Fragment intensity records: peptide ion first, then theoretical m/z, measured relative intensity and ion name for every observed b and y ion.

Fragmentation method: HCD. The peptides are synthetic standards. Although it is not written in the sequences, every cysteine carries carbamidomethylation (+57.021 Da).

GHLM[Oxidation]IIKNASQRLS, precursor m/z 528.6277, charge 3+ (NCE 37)
106.050	60	y1
110.071	170	imm(H)
195.088	999	b2
219.134	20	y2
308.172	400	b3
375.235	70	y3
452.254	120	y8(2+)
455.207	539	b4
462.260	30	b8(2+)
503.294	150	y4
541.295	30	b10(2+)
565.338	50	y10(2+)
568.291	440	b5
590.326	490	y5
638.856	40	y11(2+)
661.363	669	y6
681.375	110	b6
695.398	60	y12(2+)
775.406	959	y7
903.501	440	y8
1016.585	120	y9
1129.669	60	y10

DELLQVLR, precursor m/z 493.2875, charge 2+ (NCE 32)
175.119	150	y1
245.077	999	b2
288.203	110	y2
314.711	20	y5(2+)
358.161	260	b3
371.253	10	y6(2+)
387.271	220	y3
471.245	30	b4
515.330	779	y4
628.414	889	y5
741.498	569	y6

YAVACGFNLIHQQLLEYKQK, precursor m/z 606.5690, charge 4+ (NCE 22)
235.108	604	b2
334.176	186	b3
405.213	70	b4
566.330	23	y4
620.344	163	y15(3+)
657.862	70	y10(2+)
673.688	581	y16(3+)
695.372	46	y5
697.367	883	y17(3+)
714.404	93	y11(2+)
730.389	999	y18(3+)
751.864	46	b13(2+)
754.068	209	y19(3+)
770.946	46	y12(2+)
827.967	93	y13(2+)
901.502	23	y14(2+)
930.012	186	y15(2+)
1010.028	93	y16(2+)
1045.546	46	y17(2+)

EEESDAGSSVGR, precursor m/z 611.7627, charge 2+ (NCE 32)
175.119	70	y1
232.140	270	y2
259.092	220	b2
331.209	110	y3
388.135	40	b3
418.241	250	y4
505.273	280	y5
562.294	999	y6
633.331	769	y7
748.358	480	y8
835.390	669	y9
964.433	509	y10

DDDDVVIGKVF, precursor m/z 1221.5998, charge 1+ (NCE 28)
231.061	40	b2
265.155	50	y2
346.088	80	b3
393.250	180	y3
450.271	500	y4
461.115	380	b4
560.183	999	b5
563.355	360	y5
659.252	989	b6
662.424	140	y6
761.492	70	y7
772.336	280	b7
829.357	90	b8
876.519	40	y8
957.452	80	b9
991.546	30	y9
1056.521	779	b10
1106.573	20	y10

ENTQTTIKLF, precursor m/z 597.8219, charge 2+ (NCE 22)
166.086	999	y1
244.093	340	b2
279.170	839	y2
345.140	140	b3
407.265	999	y3
425.755	50	y7(2+)
458.740	170	b8(2+)
473.199	110	b4
476.279	200	y8(2+)
515.282	470	b9(2+)
520.349	250	y4
533.301	40	y9(2+)
574.247	100	b5
621.397	490	y5
675.294	50	b6
722.445	679	y6
788.378	230	b7
850.503	200	y7
916.473	170	b8
951.551	290	y8
1029.557	260	b9

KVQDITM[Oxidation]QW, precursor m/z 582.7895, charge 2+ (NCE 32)
205.097	999	y1
228.171	140	b2
333.156	440	y2
356.229	390	b3
416.715	90	b7(2+)
471.256	460	b4
480.191	150	y3
581.239	120	y4
584.340	739	b5
685.388	500	b6
832.423	440	b7
960.482	440	b8

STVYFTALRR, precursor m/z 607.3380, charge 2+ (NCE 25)
175.119	999	y1
189.087	230	b2
288.155	300	b3
308.698	50	y5(2+)
331.220	50	y2
382.232	80	y6(2+)
444.304	50	y3
451.219	210	b4
463.764	300	y7(2+)
513.298	360	y8(2+)
515.341	110	y4
563.822	50	y9(2+)
598.287	260	b5
616.389	280	y5
763.457	200	y6
926.521	200	y7
1039.557	649	b9

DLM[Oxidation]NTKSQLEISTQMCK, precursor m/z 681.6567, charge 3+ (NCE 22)
434.207	143	y7(2+)
524.261	285	b9(2+)
588.782	856	b10(2+)
645.324	428	b11(2+)
667.290	428	y5
688.840	143	b12(2+)
754.322	999	y6
834.408	428	y14(2+)
867.406	571	y7
907.926	428	y15(2+)
934.430	143	b8
996.449	285	y8
1176.557	285	b10

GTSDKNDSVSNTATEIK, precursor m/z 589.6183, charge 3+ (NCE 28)
147.113	100	y1
159.076	130	b2
260.197	170	y2
302.140	20	b6(2+)
359.654	30	b7(2+)
361.135	20	b4
388.711	20	y7(2+)
389.239	50	y3
403.170	120	b8(2+)
432.227	40	y8(2+)
452.704	40	b9(2+)
489.230	30	b5
490.287	190	y4
496.220	80	b10(2+)
561.324	380	y5
603.273	40	b6
603.765	80	b12(2+)
662.372	390	y6
703.860	10	y13(2+)
718.300	130	b7
761.373	30	y14(2+)
776.415	380	y7
804.889	220	y15(2+)
805.332	719	b8
863.447	999	y8
904.401	280	b9
962.515	90	y9
991.433	60	b10
1049.547	20	y10
1105.476	20	b11

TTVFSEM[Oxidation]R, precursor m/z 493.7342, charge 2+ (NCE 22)
203.103	470	b2
302.171	130	b3
322.154	40	y2
343.152	20	y5(2+)
392.687	300	y6(2+)
443.210	50	y7(2+)
449.239	50	b4
451.197	60	y3
538.229	410	y4
685.297	999	y5
784.366	749	y6
885.413	30	y7

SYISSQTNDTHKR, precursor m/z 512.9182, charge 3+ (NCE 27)
175.119	30	y1
251.103	260	b2
303.214	10	y2
364.187	30	b3
436.223	20	y7(2+)
500.252	30	y8(2+)
541.320	20	y4
543.768	180	y9(2+)
587.284	829	y10(2+)
643.826	999	y11(2+)
725.358	30	y12(2+)
770.390	20	y6
871.438	30	y7

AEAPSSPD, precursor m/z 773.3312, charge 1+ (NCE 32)
201.087	200	b2
231.098	899	y2
272.124	579	b3
318.130	420	y3
369.177	100	b4
405.162	40	y4
456.209	40	b5
502.214	999	y5
543.241	230	b6
573.251	300	y6
640.294	10	b7

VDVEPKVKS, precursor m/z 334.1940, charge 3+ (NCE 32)
106.050	190	y1
215.103	929	b2
234.145	559	y2
279.684	260	y5(2+)
333.213	330	y3
393.740	20	y7(2+)
451.253	30	y8(2+)
461.308	260	y4
558.361	999	y5
668.361	50	b6
687.404	150	y6